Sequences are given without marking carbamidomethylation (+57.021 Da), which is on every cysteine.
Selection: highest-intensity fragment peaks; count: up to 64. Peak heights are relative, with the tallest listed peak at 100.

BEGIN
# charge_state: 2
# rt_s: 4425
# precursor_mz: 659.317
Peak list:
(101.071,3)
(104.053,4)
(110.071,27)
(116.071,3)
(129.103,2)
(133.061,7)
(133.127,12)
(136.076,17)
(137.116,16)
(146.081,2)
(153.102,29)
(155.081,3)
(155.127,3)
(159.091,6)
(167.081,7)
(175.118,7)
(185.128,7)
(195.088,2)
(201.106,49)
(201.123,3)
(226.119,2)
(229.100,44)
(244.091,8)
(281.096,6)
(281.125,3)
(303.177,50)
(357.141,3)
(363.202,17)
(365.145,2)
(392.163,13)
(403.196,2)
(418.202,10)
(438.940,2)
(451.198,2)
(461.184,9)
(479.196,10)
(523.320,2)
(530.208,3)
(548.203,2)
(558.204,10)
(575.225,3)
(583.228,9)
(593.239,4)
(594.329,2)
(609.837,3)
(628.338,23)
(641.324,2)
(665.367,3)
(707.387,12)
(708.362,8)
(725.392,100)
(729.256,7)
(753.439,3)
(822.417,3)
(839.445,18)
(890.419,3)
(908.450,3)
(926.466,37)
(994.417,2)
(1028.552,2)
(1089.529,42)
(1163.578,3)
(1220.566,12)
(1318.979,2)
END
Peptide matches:
1. PMYSNPPLN[Deamidated]GAR (very strong)
Calculated monoisotopic mass: 1316.6183 Da
Intensity explained: 69%
Bonds covered: 9 of 11
Protein: Aspartate aminotransferase, mitochondrial (GOT2, P00505)
Position in protein: 314-325
Organism: Homo sapiens
What each peak is:
immonium M 104.05
immonium Y 136.08
y1 175.12
a2 201.11
b2 229.10
int. N[Deamidated]GA 244.09
y3 303.18
y7²⁺ 363.20
int. YSN 365.15
b3 392.16
y4 418.20
a4 451.20
b4-H2O 461.18
b4 479.20
b5-H2O 575.23
b5 593.24
y6 628.34
y7-NH3 708.36
y7 725.39
y8-NH3 822.42
y8 839.45
y9-H2O 908.45
y9 926.47
y10 1089.53
y11 1220.57

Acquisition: The sample was obtained from Homo sapiens. Sample details: material: cultured cells; method: SILAC triplex (light, medium, heavy), Q Exactive HCD DDA; mixed cell types: embryonic stem cells, embryonic stem cell-derived MSC, bone marrow-derived MSC; extract: cytosolic protein fraction; fraction: 7. The proteins had been digested by trypsin. Fragmentation: HCD.